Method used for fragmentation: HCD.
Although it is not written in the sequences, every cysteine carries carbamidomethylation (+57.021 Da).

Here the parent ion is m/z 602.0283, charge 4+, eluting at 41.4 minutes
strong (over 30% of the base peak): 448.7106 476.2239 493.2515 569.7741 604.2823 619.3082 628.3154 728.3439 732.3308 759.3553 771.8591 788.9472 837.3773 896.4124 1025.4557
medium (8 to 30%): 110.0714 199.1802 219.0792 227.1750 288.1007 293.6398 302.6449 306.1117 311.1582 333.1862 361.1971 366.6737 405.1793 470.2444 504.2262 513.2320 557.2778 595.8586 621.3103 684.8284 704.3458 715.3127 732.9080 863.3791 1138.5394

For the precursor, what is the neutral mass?
From (m/z − 1.00728) × 4 we get 2404.084 Da.

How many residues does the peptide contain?
Residues: 21.

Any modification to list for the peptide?
The answer is no.

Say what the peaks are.
immonium H 110.0714 | int(MS) 219.0792 | int(MSS-H2O) 288.1007 | b5-H2O++ 293.6398 | b5++ 302.6449 | int(MSS) 306.1117 | y3 333.1862 | b3 361.1971 | b6++ 366.6737 | int(SSMV) 405.1793 | y8++ 448.7106 | y4 470.2444 | b4 476.2239 | y9-H2O++ 504.2262 | y9++ 513.2320 | y5 557.2778 | y10++ 569.7741 | b5 604.2823 | y11++ 619.3082 | y6 628.3154 | y12++ 684.8284 | b6-NH3 715.3127 | y13++ 728.3439 | y7 759.3553 | y14++ 771.8591 | y15++ 837.3773 | b7 863.3791 | y8 896.4124 | y9 1025.4557 | y10 1138.5394

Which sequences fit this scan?
RGFDQQMSSMVIEHMASHGTR
Est. probability: 0.99

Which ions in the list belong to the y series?
y3, y4, y5, y6, y7, y8, y9, y10, y11, y12, y13, y14 and y15.

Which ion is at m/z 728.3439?
m/z 728.3439 corresponds to y13++, i.e. the last 13 residues (SMVIEHMASHGTR), charge 2+.